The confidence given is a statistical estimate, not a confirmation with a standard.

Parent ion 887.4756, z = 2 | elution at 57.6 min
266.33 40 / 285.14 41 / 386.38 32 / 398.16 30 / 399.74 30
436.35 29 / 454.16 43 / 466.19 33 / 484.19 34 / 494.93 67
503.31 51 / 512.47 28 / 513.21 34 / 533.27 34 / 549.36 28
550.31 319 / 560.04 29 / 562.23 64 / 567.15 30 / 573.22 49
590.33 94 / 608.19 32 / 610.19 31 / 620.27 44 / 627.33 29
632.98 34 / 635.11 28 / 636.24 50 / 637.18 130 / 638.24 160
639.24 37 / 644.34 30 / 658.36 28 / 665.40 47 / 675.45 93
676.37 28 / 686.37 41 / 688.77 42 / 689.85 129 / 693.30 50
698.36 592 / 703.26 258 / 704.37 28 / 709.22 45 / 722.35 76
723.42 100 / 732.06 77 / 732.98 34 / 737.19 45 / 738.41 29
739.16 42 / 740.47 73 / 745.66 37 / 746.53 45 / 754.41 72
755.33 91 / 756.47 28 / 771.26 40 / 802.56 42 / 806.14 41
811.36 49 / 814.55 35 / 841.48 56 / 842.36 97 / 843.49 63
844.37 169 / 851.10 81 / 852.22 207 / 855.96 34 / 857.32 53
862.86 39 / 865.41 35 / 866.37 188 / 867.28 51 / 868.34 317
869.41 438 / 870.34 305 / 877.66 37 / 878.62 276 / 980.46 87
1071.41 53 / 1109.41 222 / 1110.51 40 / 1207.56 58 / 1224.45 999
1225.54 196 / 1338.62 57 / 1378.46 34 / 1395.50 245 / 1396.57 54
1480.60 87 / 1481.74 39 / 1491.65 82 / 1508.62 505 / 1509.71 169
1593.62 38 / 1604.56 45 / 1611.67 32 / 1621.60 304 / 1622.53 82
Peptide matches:
1. R(+6.02)GPC(+57.02)IIYNEDNGIIK(+6.02) (0.99)
Chemical formula: C64[13C]12H124N22O24S
Calculated monoisotopic mass: 1772.9282 Da
Mass error: +4.8 ppm
Backbone bonds with an ion: 11 of 14
Precursor neutral mass: 1772.937 Da
Order not fixed by the main ion series: G2-I5
Ions assigned: 436.35 is y4, 533.27 is y5-17, 550.31 is y5, 562.23 is a5, 573.22 is b5-17, 590.33 is b5, 665.40 is y6, 686.37 is b6-17, 698.36 is b12^2, 703.26 is b6, 704.37 is b6 iso1, 866.37 is b7, 867.28 is b7 iso1, 878.62 is p-18^2, 980.46 is b8, 1071.41 is y9, 1109.41 is b9, 1110.51 is b9 iso1, 1224.45 is b10, 1225.54 is b10 iso1, 1338.62 is b11, 1378.46 is b12-17, 1395.50 is b12, 1396.57 is b12 iso1, 1480.60 is a13, 1491.65 is b13-17, 1508.62 is b13, 1509.71 is b13 iso1, 1611.67 is y14, 1621.60 is b14, 1622.53 is b14 iso1

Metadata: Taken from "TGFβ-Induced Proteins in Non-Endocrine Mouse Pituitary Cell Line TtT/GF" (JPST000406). Material from Mus musculus was analysed. Sample conditions: strain: TtT/GF; material: cultured cells; silac mix: vehicle (light) and SB431542 TGFβ receptor I inhibitor (heavy); fraction: fraction 10. Cleavage enzyme: trypsin. The experiment used LTQ Orbitrap as its mass spectrometer. Fragment tolerance: 0.5 m/z.